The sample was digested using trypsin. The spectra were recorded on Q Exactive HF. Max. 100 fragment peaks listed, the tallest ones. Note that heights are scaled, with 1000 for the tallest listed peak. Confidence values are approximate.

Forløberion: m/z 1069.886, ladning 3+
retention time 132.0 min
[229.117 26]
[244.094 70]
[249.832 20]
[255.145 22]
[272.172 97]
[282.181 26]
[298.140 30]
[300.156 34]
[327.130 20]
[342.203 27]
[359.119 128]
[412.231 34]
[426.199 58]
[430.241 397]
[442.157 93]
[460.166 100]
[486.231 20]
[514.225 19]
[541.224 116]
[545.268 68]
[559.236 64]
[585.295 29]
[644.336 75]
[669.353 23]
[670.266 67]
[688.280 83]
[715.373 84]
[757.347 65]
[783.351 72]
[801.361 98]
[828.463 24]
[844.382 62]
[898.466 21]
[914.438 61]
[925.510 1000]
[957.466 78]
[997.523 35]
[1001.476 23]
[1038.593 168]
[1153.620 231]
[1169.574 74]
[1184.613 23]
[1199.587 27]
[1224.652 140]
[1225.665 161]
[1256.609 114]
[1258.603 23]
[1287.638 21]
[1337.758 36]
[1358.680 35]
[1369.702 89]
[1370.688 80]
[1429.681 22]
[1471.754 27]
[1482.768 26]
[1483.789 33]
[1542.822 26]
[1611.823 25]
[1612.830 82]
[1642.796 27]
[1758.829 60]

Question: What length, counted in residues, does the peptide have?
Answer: 31 amino acid residues.

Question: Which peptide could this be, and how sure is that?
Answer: DGADTVELLSGDVRDVDLLADIPLAVDGTPR - 0.99

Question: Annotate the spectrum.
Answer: y2 +PR 272.172 | y4 +GT 430.241 | y5 +D 545.268 | y6 +V 644.336 | y7 +A 715.373 | y8 +L 828.463 | y9 +P 925.510 | y10 +I 1038.593 | y11 +D 1153.620 | y12 +A 1224.652 | y13 +L 1337.758 | y28^2+ 1482.768 | b3 +DGA 244.094 | b4 +D 359.119 | b5 +T 460.166 | b6 +V 559.236 | b7 +E 688.280 | b8 +L 801.361 | b9 +L 914.438 | b10 +S 1001.476 | b16 1642.796 | y2-17 255.145 | y4-18 412.231 | b5-18 442.157 | b6-18 541.224 | b7-18 670.266 | b8-18 783.351 | VE internal 229.117 | PLA internal 282.181 | LAD internal 300.156 | VEL internal 342.203 | DVRD internal 486.231 | y12 M+1 1225.665

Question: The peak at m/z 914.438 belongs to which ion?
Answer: m/z 914.438 is assigned as b9, that is, the first 9 residues (DGADTVELL), charge 1+.

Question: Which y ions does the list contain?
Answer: y2, y4, y5, y6, y7, y8, y9, y10, y11, y12, y13 and y28.